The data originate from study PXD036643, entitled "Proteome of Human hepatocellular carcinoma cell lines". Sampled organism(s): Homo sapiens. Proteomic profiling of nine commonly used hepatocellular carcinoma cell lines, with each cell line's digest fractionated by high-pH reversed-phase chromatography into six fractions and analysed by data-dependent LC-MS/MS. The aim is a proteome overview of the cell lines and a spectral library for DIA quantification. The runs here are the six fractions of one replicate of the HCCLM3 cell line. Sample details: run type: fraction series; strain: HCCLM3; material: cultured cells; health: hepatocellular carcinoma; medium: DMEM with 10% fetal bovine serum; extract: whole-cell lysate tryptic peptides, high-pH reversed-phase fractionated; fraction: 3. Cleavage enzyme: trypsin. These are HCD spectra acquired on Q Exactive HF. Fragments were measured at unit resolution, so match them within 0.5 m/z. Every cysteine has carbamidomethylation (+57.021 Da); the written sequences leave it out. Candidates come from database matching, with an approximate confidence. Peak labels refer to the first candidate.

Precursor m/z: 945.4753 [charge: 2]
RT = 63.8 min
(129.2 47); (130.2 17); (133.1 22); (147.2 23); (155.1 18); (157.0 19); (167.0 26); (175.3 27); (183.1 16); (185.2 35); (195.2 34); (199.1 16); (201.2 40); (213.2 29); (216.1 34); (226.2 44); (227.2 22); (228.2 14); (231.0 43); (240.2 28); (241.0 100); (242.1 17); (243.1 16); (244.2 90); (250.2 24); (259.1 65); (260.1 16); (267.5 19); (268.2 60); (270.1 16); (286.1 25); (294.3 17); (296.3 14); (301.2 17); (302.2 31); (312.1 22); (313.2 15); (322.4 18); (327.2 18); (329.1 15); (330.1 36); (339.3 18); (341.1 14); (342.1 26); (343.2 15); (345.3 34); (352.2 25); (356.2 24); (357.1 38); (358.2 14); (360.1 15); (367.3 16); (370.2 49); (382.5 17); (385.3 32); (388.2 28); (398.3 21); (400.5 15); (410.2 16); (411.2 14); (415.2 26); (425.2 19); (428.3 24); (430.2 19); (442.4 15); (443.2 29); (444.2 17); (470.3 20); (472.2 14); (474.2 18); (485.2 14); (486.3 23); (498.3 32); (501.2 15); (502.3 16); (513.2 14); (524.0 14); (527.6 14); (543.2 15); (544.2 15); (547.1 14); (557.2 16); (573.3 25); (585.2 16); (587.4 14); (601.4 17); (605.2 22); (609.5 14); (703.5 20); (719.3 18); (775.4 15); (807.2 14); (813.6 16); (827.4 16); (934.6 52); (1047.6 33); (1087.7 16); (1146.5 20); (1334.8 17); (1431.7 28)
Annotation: 147.2 y1 +K, 244.2 y2 +P, 345.3 y3 +T, 719.3 y6 +NLF, 934.6 y8 +SQ, 1047.6 y9 +L, 1146.5 y10 +V, 1334.8 y12 +ST, 1431.7 y13 +P, 259.1 b2 +EE, 388.2 b3 +E, 129.2 y1-18, 226.2 y2-18, 327.2 y3-18, 474.2 y4-18, 587.4 y5-18, 241.0 b2-18, 370.2 b3-18, 231.0 a2, 360.1 a3
Hits:
  EEEAPSTVLSQNLFTPK (secure)
Modifications: none | Molecular formula: C83H132N20O30 | Monoisotopic mass: 1888.9418 Da | Mass error: -3.1 ppm | Explained intensity: 31% | Bonds covered: 11 of 16 | Protein: Dolichyl-diphosphooligosaccharide--protein glycosyltransferase subunit 2 (RPN2, P04844) | Position in protein: 507-523 | Taxon: Homo sapiens | Observed mass: 1888.936 Da | Specificity: one end was not made by the enzyme | Order not shown by the fragments: S6-T7, S10-Q11, N12-F14